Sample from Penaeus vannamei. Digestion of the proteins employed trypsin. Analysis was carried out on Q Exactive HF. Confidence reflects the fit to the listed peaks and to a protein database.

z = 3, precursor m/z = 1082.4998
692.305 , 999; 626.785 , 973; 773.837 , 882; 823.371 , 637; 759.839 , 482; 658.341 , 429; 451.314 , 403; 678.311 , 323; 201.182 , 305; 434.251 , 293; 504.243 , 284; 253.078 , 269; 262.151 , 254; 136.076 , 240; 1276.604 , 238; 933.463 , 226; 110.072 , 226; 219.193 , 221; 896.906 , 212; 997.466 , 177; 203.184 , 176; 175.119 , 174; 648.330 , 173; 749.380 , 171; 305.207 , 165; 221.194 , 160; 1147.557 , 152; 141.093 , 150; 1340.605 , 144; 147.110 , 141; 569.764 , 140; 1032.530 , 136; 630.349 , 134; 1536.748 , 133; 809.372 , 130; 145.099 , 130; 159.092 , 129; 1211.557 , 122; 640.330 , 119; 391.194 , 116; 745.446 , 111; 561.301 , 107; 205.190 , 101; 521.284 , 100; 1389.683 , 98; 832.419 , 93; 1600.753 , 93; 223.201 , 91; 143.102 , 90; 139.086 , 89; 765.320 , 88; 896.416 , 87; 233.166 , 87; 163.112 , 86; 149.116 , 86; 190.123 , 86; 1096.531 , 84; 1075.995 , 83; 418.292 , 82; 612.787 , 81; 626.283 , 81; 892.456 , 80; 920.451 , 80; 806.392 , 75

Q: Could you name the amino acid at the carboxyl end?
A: Arginine, written R.

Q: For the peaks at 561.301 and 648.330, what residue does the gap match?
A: With a residue mass of 87.032, serine (S) matches the gap of 87.029.

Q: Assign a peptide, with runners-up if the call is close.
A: [+304.2054]-ESHPHDMNMYVFIEDVTM[+15.9949]TSGIESR
Confidence: 99%

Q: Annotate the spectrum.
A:
110.07	immonium H
136.08	immonium Y
175.12	y1
262.15	y2
391.19	y3
434.25	b1
504.24	b6++
521.28	b2
561.30	y5
569.76	b7++
626.79	b8++
630.35	a3
640.33	b3-H2O
648.33	y6
658.34	b3
692.31	b9++
749.38	y7
765.32	b10-NH3++
773.84	b10++
823.37	b11++
832.42	y8-CH4SO
892.46	b5
896.42	y8
896.91	b12++
933.46	y9-CH4SO
997.47	y9
1032.53	y10-CH4SO
1096.53	y10
1147.56	y11-CH4SO
1211.56	y11
1276.60	y12-CH4SO
1340.61	y12
1389.68	y13-CH4SO
1536.75	y14-CH4SO
1600.75	y14

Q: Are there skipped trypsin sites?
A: None present.